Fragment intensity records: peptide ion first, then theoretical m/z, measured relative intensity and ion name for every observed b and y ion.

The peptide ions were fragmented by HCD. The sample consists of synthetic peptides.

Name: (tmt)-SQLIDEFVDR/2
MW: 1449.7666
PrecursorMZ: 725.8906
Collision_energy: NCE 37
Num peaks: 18
175.119 100 y1
290.146 7 y2
317.202 21 b1
389.214 4 y3
445.261 35 b2
536.283 27 y4
558.345 45 b3
665.325 72 y5
671.429 27 b4
780.352 12 y6
786.456 72 b5
893.436 12 y7
915.498 48 b6
1006.520 12 y8
1062.567 21 b7
1134.579 7 y9
1161.635 5 b8
1276.662 20 b9

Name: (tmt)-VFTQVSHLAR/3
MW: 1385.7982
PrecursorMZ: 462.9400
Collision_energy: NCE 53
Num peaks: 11
175.119 36 y1
246.156 13 y2
248.653 4 y4²⁺
329.239 100 b1
359.240 17 y3
476.307 39 b2
496.299 5 y4
577.355 9 b3
583.331 5 y5
682.399 1 y6
705.413 2 b4

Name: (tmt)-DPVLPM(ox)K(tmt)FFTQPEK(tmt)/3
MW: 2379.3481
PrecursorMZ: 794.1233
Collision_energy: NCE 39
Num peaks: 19
301.689 2 y3²⁺
345.197 100 b1
376.276 27 y1
442.250 8 b2
505.318 4 y2
541.318 26 b3
602.371 58 y3
628.378 2 b7²⁺
654.402 33 b4
701.912 2 b8²⁺
730.430 10 y4
741.940 4 y8²⁺
775.446 1 b9²⁺
825.970 1 b10²⁺
831.477 11 y5
863.984 3 y10²⁺
978.546 8 y6
1018.586 1 y13²⁺
1125.614 4 y7